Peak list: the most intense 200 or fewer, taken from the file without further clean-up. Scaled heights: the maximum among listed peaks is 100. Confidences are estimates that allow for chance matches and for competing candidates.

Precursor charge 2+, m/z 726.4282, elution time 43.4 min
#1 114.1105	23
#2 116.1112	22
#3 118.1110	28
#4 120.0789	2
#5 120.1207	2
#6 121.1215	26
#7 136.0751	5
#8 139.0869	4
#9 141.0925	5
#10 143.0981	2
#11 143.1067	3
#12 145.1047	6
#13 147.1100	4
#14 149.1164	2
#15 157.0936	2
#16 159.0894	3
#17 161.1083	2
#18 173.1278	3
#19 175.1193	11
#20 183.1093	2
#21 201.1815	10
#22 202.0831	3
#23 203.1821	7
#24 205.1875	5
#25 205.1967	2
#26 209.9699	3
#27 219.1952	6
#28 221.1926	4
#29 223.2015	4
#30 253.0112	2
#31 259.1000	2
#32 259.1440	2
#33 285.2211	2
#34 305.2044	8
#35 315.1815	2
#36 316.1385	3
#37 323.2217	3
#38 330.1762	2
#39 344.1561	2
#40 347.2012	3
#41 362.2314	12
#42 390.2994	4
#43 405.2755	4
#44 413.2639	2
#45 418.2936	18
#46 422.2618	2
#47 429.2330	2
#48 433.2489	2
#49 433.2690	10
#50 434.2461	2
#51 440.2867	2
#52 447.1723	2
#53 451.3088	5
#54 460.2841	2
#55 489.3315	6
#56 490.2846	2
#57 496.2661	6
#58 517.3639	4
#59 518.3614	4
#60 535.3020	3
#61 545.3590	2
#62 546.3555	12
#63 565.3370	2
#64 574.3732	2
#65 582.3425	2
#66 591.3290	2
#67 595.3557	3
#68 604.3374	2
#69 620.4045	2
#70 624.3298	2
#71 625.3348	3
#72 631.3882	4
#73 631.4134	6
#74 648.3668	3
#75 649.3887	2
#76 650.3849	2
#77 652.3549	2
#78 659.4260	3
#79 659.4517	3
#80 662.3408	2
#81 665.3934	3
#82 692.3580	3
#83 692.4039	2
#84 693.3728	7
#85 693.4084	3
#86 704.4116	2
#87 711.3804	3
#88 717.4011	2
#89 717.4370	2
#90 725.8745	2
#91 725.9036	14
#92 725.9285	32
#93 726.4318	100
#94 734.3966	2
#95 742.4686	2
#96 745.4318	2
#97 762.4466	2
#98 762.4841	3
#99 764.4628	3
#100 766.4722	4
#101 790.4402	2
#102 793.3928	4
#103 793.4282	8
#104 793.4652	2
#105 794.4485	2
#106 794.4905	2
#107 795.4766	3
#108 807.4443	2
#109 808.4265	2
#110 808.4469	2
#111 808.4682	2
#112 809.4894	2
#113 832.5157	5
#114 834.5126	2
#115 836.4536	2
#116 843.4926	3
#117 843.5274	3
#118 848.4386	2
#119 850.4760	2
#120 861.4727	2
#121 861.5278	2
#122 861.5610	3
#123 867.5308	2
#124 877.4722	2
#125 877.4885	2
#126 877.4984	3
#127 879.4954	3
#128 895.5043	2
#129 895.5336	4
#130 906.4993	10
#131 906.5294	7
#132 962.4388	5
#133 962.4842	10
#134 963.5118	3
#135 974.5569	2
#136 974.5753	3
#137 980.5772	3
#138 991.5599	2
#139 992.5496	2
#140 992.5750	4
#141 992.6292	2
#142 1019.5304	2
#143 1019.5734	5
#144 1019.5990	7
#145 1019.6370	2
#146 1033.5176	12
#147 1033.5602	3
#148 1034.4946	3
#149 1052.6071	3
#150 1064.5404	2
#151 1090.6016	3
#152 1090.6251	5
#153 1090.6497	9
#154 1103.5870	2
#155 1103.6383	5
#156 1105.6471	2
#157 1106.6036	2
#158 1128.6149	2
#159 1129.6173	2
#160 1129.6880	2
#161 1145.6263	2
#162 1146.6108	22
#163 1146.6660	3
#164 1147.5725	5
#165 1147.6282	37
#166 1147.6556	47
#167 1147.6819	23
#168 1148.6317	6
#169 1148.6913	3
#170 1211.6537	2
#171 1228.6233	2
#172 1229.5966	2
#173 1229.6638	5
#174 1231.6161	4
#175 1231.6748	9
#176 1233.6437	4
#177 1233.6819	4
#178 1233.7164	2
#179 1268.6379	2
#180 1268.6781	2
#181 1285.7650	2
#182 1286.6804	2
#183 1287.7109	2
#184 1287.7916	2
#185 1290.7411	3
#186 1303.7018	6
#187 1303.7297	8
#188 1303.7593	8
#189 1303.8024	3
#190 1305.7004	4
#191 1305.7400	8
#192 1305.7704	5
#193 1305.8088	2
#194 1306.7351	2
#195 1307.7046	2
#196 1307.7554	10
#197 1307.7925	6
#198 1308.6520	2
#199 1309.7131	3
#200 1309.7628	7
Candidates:
1. (itraq8)-GAILTTMLATR: confident, 99%
Modifications: an iTRAQ 8-plex tag on the N-terminus
Calculated mass: 1450.8484 Da
Cleavages seen: 8 of 10
Observed mass: 1450.842 Da
Residues the ladder does not order: A9-T10
Marked peaks:
- 175.1193: y1
- 347.2012: y3
- 460.2841: y4
- 591.3290: y5
- 793.4282: y7
- 906.4993: y8
- 1019.5990: y9
- 1090.6251: y10
- 362.2314: b1
- 433.2690: b2
- 546.3555: b3
- 659.4517: b4
- 861.5278: b6
- 992.5750: b7
- 1105.6471: b8
- 259.1440: y2-17
- 330.1762: y3-17
- 742.4686: b5-18
- 843.5274: b6-18
- 974.5753: b7-18
- 405.2755: a2
- 717.4370: precursor-18(2+)
- 726.4318: precursor(2+)
- 114.1105: reporter
- 116.1112: reporter
- 118.1110: reporter
- 120.1207: reporter
- 121.1215: reporter

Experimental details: In terms of species, the sample is from Felis catus. Sample conditions: time: 7 days post-infection. Peptides were generated by digestion with trypsin. For these measurements the instrument was TripleTOF 5600.